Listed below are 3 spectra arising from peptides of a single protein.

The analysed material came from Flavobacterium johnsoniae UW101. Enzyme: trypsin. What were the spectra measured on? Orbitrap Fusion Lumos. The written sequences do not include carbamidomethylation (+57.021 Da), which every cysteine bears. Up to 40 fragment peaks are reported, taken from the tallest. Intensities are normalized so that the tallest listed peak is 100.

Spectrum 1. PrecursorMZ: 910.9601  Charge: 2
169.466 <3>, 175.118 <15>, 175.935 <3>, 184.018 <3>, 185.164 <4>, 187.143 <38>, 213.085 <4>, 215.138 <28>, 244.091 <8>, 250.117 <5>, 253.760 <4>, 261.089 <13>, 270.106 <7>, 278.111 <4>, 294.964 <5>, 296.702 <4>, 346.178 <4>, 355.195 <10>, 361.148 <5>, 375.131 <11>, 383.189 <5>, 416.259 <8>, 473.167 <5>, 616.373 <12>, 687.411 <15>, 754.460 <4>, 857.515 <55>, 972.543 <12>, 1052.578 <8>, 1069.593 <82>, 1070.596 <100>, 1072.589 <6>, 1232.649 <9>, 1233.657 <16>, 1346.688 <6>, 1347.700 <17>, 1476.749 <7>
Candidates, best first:
* TLMENYPDGIASIQIR (99%)
Peak labels:
y1	175.118
a2	187.143
int(PD)	213.085
b2	215.138
int(EN)	244.091
int(NY-CO)	250.117
int(ME)	261.089
int(PDG)	270.106
int(NY)	278.111
b3	346.178
int(MEN)	375.131
int(PDGI)	383.189
y3	416.259
y5	616.373
y6	687.411
y8	857.515
y9	972.543
y10	1069.593
y10 M+1	1070.596
y11	1232.649
y12	1346.688

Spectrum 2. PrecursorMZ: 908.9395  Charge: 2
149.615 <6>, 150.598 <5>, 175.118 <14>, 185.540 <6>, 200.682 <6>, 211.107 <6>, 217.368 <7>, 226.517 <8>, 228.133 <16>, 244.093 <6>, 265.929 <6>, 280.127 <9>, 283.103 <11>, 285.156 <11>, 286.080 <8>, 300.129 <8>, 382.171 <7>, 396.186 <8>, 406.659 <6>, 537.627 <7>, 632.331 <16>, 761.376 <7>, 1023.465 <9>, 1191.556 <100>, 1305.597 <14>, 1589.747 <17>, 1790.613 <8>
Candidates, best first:
* VQGNLNPADFENEITR (99%)
Peak labels:
y1	175.118
b2-NH3	211.107
b2	228.133
int(EN)	244.093
b3	285.156
int(QGN)	300.129
b4-NH3	382.171
y5	632.331
y6	761.376
y8	1023.465
y10	1191.556
y11	1305.597
y14	1589.747

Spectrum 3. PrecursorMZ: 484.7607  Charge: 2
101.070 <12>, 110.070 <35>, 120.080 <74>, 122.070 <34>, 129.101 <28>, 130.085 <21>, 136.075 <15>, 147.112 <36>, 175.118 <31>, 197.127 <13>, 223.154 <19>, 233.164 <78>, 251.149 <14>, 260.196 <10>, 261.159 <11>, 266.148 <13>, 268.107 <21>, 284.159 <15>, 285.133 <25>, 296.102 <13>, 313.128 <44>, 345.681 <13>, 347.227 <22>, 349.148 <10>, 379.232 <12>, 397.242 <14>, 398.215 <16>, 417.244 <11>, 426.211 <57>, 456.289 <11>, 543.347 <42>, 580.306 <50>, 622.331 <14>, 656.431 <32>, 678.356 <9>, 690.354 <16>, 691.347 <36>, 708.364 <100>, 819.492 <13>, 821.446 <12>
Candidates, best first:
* FIQYIER (99%)
Peak labels:
Imm-Q	101.070
Imm-F	120.080
Imm-Y	136.075
y1	175.118
a2	233.164
b2	261.159
y5-H2O++	345.681
y3	417.244
y4	580.306
y5-H2O	690.354
y5	708.364
y6	821.446

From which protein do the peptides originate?
Phosphoenolpyruvate carboxylase (Fjoh_2806, A5FG47).

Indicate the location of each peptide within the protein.
FIQYIER (84-90), VQGNLNPADFENEITR (404-419), TLMENYPDGIASIQIR (792-807).

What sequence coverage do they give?
The covered part amounts to 39 of 861 residues (5%).